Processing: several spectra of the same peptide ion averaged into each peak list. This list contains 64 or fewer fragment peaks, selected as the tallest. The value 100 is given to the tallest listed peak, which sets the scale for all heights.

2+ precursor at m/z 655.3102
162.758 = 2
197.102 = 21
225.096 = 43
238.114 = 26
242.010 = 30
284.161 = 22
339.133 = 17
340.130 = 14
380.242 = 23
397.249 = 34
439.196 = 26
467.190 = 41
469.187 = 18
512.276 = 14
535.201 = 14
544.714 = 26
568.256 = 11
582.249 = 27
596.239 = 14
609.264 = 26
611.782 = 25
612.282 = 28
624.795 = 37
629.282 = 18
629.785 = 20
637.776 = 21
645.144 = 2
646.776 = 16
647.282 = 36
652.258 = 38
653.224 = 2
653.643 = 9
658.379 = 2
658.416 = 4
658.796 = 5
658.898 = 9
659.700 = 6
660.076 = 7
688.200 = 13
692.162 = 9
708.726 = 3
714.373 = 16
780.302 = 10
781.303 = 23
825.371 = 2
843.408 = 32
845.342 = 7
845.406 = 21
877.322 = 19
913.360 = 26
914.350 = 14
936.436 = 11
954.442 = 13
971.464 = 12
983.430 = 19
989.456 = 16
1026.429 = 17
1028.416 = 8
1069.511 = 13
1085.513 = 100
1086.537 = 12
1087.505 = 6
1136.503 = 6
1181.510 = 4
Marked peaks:
mz,ion
284.161,y2 +HK
397.249,y3 +L
512.276,y4 +D
714.373,y6 +TT
843.408,y7 +E
971.464,y8 +Q
1085.513,y9 +N
611.782,y10^2 +H
225.096,b2 +SH
339.133,b3 +N
467.190,b4 +Q
596.239,b5 +E
913.360,b8 +TTD
1026.429,b9 +L
582.249,b10^2 +H
954.442,y8-NH3
340.130,b6-H2O^2
780.302,b7-H2O
781.303,b7-NH3
197.102,a2
439.196,a4
646.776,parent-NH3^2
612.282,y10^2 isotope
914.350,b8 isotope
Rank 1: SHNQETTDLHK (prob. 0.99)
Mods: none | Calculated mass: 1308.6058 Da | Cleavages seen: 9 of 10

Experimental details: In terms of species, the sample is from Zea mays. The technique used to fragment the peptides was CID.